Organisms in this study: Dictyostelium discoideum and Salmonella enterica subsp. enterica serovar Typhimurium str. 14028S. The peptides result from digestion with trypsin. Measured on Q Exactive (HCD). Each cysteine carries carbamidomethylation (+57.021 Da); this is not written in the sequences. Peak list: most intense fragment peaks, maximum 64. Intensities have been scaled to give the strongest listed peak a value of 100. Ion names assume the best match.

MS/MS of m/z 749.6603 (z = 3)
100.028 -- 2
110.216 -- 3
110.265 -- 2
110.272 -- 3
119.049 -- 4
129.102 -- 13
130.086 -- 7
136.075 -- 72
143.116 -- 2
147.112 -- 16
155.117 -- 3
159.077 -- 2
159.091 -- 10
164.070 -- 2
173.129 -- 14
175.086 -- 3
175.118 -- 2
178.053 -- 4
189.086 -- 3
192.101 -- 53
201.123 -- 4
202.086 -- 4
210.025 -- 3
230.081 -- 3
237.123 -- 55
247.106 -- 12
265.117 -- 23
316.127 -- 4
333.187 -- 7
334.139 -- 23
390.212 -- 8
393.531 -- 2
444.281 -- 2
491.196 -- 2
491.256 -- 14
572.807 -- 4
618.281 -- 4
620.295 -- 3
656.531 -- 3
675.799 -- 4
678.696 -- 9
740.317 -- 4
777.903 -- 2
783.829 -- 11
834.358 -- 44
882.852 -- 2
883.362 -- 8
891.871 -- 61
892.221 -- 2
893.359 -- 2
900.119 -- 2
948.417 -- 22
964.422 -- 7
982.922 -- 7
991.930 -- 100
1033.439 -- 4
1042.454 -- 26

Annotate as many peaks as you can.
y1: 147.11
y2: 333.19
y3: 390.21
y4: 491.26
y5: 620.30
y8: 964.42
y10^2: 618.28
y11^2: 675.80
y12^2: 740.32
y13^2: 783.83
y14^2: 834.36
y15^2: 891.87
y16^2: 948.42
y17^2: 991.93
y18^2: 1042.45
b2: 265.12
y1-H2O: 129.10
y1-NH3: 130.09
y15-H2O^2: 882.85
y15-NH3^2: 883.36
y17-H2O^2: 982.92
y18-H2O^2: 1033.44
b2-H2O: 247.11
b3-H2O: 334.14
a2: 237.12
int TG: 159.08
int SI-CO: 173.13
int TS: 189.09
int SI: 201.12
immonium Y: 136.08
immonium W: 159.09

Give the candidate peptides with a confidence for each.
YTSIDTSEDRDSQEETGWK [firm]

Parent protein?
Putative phagocytic receptor 1a (phg1a, Q55FP0, Dictyostelium discoideum), residues 310 to 328.

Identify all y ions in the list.
y1, y2, y3, y4, y5, y8, y10, y11, y12, y13, y14, y15, y16, y17 and y18.

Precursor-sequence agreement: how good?
The calculated m/z is 749.6610, so the error is -0.9 ppm.